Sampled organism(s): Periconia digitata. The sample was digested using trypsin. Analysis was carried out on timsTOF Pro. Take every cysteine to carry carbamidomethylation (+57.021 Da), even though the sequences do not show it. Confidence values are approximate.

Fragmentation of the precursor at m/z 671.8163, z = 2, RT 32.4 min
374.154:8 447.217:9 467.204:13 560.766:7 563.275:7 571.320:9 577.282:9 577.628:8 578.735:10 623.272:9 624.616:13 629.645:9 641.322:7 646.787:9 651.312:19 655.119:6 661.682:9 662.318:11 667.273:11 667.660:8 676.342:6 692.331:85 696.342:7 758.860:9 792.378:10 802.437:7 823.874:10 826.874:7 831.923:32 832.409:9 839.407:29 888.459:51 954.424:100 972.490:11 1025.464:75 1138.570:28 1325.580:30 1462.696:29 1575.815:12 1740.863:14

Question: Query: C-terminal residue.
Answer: R, that is, arginine.

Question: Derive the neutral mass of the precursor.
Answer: The neutral mass is 1341.618 Da, from (m/z − 1.00728) × 2.

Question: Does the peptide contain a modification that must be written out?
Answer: Negative.

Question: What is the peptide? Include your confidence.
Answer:
#1 GFLADFPQYER: 0.99

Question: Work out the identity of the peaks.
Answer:
m/z 692.331: y5
m/z 839.407: y6
m/z 954.424: y7
m/z 1025.464: y8
m/z 1138.570: y9
m/z 651.312: b6
m/z 577.282: y4-H2O
m/z 560.766: y9-H2O^2